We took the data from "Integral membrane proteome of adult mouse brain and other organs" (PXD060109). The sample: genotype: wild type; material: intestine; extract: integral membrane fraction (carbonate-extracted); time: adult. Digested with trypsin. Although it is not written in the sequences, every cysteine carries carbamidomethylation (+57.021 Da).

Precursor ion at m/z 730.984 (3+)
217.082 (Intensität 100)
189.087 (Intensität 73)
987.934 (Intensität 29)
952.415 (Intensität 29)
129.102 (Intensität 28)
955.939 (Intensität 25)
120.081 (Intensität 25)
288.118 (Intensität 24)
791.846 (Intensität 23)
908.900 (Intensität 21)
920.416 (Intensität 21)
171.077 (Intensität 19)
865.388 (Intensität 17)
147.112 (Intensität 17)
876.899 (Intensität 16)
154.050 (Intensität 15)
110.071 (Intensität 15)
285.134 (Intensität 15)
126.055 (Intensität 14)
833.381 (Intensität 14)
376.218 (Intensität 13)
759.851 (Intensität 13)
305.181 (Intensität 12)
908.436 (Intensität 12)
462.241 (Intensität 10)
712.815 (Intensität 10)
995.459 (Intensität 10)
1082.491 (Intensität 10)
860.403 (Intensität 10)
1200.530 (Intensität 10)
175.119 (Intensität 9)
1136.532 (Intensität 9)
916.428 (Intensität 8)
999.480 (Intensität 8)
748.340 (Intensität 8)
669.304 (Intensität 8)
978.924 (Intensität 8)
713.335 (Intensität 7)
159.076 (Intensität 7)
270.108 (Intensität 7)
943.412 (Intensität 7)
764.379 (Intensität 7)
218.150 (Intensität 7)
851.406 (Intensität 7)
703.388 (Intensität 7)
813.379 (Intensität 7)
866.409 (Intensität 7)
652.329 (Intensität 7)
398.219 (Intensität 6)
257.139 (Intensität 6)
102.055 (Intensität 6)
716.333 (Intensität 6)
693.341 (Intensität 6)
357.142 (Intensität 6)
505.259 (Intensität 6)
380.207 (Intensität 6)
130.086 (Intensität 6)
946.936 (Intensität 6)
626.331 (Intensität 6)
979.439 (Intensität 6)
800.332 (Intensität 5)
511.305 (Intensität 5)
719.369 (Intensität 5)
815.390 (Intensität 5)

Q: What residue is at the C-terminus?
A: Lysine (K).

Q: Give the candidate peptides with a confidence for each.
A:
* SEASSFSASHHM[Oxidation]TYFEASAK [almost certain]

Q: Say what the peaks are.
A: 102.055 is imm. E, 110.071 is imm. H, 120.081 is imm. F, 129.102 is y1-H2O, 130.086 is y1-NH3, 147.112 is y1, 159.076 is int AS, 189.087 is a2, 217.082 is b2, 218.150 is y2, 270.108 is b3-H2O, 288.118 is b3, 305.181 is y3, 357.142 is b4-H2O, 376.218 is y4, 505.259 is y5, 652.329 is y6, 669.304 is y11^2, 712.815 is y12^2, 716.333 is y13-CH4SO^2, 748.340 is y13^2, 759.851 is y14-CH4SO^2, 791.846 is y14^2, 815.390 is y7, 833.381 is y15-CH4SO^2, 865.388 is y15^2, 876.899 is y16-CH4SO^2, 908.900 is y16^2, 920.416 is y17-CH4SO^2, 943.412 is y17-H2O^2, 952.415 is y17^2, 955.939 is y18-CH4SO^2, 978.924 is y18-H2O^2, 987.934 is y18^2, 999.480 is y9-CH4SO, 1136.532 is y10-CH4SO, 1200.530 is y10

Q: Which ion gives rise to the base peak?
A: m/z 217.082, ion b2, the first 2 residues (SE), charge 1+.

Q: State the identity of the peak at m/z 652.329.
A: m/z 652.329 is identified as y6, representing the last 6 residues (FEASAK), charge 1+.

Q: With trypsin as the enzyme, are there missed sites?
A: No.

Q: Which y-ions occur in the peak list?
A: y1, y2, y3, y4, y5, y6, y7, y10, y11, y12, y13, y14, y15, y16, y17 and y18.